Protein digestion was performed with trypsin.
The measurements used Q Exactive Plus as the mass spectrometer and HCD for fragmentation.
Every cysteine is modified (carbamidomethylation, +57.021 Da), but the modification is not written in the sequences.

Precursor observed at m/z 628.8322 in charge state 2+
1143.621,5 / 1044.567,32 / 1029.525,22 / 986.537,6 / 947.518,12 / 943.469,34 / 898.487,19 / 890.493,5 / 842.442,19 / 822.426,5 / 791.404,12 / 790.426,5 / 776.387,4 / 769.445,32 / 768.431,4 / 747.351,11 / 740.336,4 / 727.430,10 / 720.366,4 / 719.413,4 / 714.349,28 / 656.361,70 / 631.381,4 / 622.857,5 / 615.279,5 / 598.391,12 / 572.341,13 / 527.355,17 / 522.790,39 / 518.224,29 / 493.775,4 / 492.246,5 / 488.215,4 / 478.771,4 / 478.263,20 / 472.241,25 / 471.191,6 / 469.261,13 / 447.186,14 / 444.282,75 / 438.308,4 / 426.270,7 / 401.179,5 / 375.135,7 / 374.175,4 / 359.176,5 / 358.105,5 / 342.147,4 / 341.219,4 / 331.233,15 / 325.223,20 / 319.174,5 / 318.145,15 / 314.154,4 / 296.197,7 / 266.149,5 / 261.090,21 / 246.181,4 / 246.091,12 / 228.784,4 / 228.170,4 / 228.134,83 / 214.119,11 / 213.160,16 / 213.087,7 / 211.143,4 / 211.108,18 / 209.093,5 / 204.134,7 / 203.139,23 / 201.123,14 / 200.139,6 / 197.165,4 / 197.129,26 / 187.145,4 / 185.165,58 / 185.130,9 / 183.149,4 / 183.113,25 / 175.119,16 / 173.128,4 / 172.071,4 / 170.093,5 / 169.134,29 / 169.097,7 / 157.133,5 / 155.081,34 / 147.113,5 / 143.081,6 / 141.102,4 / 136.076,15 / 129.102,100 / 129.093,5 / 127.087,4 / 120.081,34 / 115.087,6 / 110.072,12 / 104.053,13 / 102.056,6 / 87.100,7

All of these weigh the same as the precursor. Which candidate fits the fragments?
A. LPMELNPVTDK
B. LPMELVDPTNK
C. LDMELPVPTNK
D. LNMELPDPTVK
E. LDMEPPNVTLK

D (LNMELPDPTVK).

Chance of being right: 99%
Peak annotations: 147.113 [y1], 246.181 [y2], 444.282 [y4], 656.361 [y6], 769.445 [y7], 898.487 [y8], 1029.525 [y9], 228.134 [b2], 359.176 [b3], 488.215 [b4], 129.102 [y1-H2O], 228.170 [y2-H2O], 426.270 [y4-H2O], 211.108 [b2-NH3], 342.147 [b3-NH3], 471.191 [b4-NH3], 200.139 [a2], 374.175 [MEL internal], 375.135 [NME internal], 102.056 [Imm-E], 104.053 [Imm-M]